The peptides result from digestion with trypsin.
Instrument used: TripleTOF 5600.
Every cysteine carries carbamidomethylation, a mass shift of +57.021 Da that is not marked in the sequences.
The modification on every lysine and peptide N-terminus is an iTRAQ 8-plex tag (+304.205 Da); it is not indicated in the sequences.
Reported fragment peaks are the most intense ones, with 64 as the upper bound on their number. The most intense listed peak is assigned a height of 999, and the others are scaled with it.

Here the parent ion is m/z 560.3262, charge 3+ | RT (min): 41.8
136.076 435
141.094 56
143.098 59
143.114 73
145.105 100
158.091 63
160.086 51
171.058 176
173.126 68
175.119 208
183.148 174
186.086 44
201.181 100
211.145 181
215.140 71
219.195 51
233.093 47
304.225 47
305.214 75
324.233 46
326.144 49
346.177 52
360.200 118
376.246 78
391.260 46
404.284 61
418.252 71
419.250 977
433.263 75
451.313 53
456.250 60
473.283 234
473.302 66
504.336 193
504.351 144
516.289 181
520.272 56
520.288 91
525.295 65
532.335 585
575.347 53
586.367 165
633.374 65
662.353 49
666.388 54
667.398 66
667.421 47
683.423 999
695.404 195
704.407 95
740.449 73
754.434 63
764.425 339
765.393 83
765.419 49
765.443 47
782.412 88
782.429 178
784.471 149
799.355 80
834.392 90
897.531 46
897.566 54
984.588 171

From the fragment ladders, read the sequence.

The neutral mass calculated from the precursor m/z 560.3262 and charge 3+ is 1677.957 Da.

y series from the C-terminal end, starting value H2O + H+ (19.018):
y1 175.119: +156.101 = R
y3 360.200: +185.081 = a gap (could be A + N, or G + Q, in either order)
y4 473.283: +113.083 = L/I
y5 586.367: +113.084 = L/I
y6 683.423: +97.056 = P
y7 784.471: +101.048 = T
y8 897.566: +113.095 = L/I
y9 984.588: +87.022 = S
Going from the last y ion to the whole peptide (MH+): 694.38 = a gap, not read here

Starting from a proton (1.007), the b series reads from the N-terminus:
b1 419.250: +418.243 = N with the terminal +304.21
b2 532.335: +113.085 = L/I
b3 695.404: +163.069 = Y
b4 782.429: +87.025 = S

What the steps support is NLYSLTPLL{185.081}R; they leave the rest open. L is written for L/I.

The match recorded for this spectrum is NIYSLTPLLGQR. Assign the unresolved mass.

The gap of 185.081 is GQ, calculated 185.080.
Peptide mass: 1677.972 Da (calculated).

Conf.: confident, 99%
Explained peaks: 683.423 -> y6 | 419.250 -> b1 | 532.335 -> b2 | 136.076 -> imm Y | 764.425 -> b4-H2O | 473.283 -> y4 | 175.119 -> y1 | 695.404 -> b3 | 211.145 -> int. PL | 782.429 -> b4 | 183.148 -> int. PL-CO | 984.588 -> y9 | 586.367 -> y5 | 784.471 -> y7 | 504.351 -> a2 | 360.200 -> y3 | 305.214 -> cleaved tag | 215.140 -> int. LT | 667.398 -> a3 | 158.091 -> y1-NH3 | 456.250 -> y4-NH3 | 666.388 -> y6-NH3 | 897.566 -> y8 | 765.419 -> b4-NH3 | 391.260 -> a1 | 186.086 -> int. GQ